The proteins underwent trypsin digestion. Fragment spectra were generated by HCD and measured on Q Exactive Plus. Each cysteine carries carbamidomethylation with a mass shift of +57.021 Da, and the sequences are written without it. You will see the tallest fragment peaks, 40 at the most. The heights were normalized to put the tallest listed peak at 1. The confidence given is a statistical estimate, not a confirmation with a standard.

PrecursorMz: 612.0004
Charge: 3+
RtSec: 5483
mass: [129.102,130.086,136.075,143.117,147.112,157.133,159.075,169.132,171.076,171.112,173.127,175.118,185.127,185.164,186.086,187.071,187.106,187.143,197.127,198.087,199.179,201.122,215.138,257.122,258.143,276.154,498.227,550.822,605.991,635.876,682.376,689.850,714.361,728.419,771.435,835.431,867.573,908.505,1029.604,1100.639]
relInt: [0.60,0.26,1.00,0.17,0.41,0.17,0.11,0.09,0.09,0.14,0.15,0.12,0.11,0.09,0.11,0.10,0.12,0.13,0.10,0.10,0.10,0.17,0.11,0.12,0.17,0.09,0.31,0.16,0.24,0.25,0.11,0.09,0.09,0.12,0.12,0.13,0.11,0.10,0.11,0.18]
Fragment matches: y1 = 147.112; y2 = 276.154; y9 = 1029.604; y10 = 1100.639; y10++ = 550.822; y12++ = 635.876; y14++ = 728.419; y1-H2O = 129.102; y1-NH3 = 130.086; y2-H2O = 258.143; b2-H2O = 198.087; b16-H2O++ = 835.431; precursor-H2O+++ = 605.991; int(GI-CO) = 143.117; int(IA-CO) = 157.133; int(GI) = 171.112; int(VT-CO) = 173.127; int(IA) = 185.127; int(GQ) = 186.086; int(TL-CO) = 187.143; int(TL-H2O) = 197.127; int(VT) = 201.122; int(TL) = 215.138; int(ANA) = 257.122; imm Y = 136.075
Best match: QSYGQGIANAVRVTLEK
Conf.: 90%
Calculated mass: 1832.9745 Da | Precursor error: +2.7 ppm | Measured neutral mass: 1832.979 Da